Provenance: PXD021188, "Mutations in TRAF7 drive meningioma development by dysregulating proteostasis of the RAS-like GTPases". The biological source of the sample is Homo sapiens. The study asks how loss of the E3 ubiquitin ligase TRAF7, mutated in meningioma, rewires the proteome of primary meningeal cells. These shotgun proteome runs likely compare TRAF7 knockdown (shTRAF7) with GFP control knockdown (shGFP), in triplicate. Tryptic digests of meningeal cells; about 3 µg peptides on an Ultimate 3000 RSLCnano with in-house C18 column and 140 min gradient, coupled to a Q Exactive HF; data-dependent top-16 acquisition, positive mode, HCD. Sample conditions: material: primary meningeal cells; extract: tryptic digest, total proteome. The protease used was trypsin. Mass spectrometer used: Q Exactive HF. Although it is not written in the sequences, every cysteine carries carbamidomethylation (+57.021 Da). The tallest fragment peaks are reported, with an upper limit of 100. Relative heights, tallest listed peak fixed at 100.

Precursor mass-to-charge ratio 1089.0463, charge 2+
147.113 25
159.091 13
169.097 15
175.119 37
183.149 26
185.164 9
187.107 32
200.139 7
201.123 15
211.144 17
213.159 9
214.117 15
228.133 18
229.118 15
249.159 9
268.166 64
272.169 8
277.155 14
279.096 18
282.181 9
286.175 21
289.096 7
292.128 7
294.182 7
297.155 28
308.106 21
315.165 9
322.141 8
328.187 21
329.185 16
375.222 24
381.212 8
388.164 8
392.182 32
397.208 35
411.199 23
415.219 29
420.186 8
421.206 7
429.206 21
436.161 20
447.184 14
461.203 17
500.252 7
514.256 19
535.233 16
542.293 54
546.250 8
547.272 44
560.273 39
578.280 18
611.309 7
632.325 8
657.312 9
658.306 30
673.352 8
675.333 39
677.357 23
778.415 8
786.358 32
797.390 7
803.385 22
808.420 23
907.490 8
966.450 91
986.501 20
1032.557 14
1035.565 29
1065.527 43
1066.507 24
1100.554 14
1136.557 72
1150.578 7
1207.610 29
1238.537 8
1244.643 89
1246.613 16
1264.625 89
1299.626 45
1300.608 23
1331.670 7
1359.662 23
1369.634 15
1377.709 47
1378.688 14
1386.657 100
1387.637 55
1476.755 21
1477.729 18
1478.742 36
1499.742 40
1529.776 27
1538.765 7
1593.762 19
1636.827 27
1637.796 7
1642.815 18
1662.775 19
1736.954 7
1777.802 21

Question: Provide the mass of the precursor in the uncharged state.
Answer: It comes to 2176.078 Da, via (m/z − 1.00728) × 2.

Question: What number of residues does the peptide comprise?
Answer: Length: 18 residues.

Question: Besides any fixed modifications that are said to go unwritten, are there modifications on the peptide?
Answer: No, nothing to report.

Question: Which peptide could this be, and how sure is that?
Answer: FCQVLGLDPDQLFMLQPR - highly likely, 95%

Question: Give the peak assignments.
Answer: 175.119 [y1], 272.169 [y2], 308.106 [b2], 436.161 [b3], 535.233 [b4], 1032.557 [y8], 1244.643 [y10], 1359.662 [y11], 1369.634 [b12-NH3], 1386.657 [b12], 1529.776 [y13]
Probable second peptide in the scan: VSVLDYLSYAVYQQGDLDK, 2+, precursor 1088.54. Ions: 147.113 [y1], 187.107 [b2], 286.175 [b3], 375.222 [y3], 547.272 [y5], 803.385 [y7], 966.450 [y8], 1136.557 [y10]